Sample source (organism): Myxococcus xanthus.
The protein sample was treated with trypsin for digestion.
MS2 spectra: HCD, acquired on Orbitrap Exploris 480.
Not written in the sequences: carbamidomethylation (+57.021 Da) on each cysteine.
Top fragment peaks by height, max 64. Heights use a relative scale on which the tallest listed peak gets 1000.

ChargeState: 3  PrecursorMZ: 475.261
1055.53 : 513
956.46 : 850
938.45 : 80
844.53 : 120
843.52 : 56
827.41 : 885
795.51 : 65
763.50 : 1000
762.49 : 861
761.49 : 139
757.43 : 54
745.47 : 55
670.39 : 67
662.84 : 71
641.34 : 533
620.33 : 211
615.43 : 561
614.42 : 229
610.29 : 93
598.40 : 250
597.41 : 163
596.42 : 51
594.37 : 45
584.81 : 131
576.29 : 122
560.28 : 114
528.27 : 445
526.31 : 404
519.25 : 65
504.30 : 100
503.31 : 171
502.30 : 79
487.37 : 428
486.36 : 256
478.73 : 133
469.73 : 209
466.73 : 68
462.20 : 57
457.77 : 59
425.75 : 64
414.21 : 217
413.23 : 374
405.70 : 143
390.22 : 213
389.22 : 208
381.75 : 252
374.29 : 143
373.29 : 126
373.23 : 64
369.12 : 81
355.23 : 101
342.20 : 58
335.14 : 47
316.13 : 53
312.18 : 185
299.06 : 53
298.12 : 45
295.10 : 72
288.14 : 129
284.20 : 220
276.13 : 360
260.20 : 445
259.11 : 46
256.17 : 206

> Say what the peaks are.
y2 +HR 312.18
y3 +T 413.23
y4 +L 526.31
y5 +D 641.34
y6 +W 827.41
y6^2+ 414.21
y7 +E 956.46
y7^2+ 478.73
y8 +V 1055.53
y8^2+ 528.27
y9^2+ +I 584.81
y10^2+ +A 620.33
b3 +ALA 256.17
y6-NH3^2+ 405.70
y7-H2O 938.45
y7-H2O^2+ 469.73
y9-NH3^2+ 576.29
internal-AIV 284.20
internal-EW-CO 288.14
internal-EW-H2O 298.12
internal-EW 316.13
internal-IVE 342.20

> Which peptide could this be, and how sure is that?
ALAIVEWDLTHR - 99%
Probably mixed in: DAFQLILK [z=2] - y2 260.20, b4 462.20, y4 486.36, y5 614.42, y6 761.49